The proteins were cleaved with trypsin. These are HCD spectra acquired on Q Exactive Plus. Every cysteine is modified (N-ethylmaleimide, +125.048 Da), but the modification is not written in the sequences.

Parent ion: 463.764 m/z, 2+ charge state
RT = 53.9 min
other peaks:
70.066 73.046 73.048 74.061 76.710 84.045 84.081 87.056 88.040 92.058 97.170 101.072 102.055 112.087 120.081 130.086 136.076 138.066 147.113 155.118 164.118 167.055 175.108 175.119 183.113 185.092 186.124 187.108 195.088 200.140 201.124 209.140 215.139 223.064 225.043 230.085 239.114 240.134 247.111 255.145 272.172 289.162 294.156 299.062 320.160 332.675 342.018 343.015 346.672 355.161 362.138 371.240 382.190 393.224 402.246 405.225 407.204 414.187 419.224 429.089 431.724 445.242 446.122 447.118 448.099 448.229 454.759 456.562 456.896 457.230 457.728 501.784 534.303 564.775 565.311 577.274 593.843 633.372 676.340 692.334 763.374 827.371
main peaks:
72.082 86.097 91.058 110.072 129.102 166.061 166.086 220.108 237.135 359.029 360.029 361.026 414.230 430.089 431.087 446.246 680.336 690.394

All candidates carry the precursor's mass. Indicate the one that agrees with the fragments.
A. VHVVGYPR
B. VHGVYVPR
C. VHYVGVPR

Result: B, VHGVYVPR. Matched b and y ions by option: 5 for A, 10 for B and 6 for C.

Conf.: confident
Peak annotations:
P immonium: 70.07
V immonium: 72.08
H immonium: 110.07
R-NH3 immonium: 112.09
Y immonium: 136.08
y1: 175.12
a2: 209.14
b2: 237.14
y2-NH3: 255.15
y2: 272.17
b3: 294.16
int(GVY): 320.16
y3: 371.24
b4: 393.22
y7^2: 414.23
p-H2O^2: 454.76
y4: 534.30
y5: 633.37
y6: 690.39
Probable co-eluting peptide: VM[Oxidation]DYINR, charge 2, m/z 463.72; its peaks: b2 247.11, y2 289.16, b3 362.14, y3 402.25, y4 565.31, y5 680.34, y6 827.37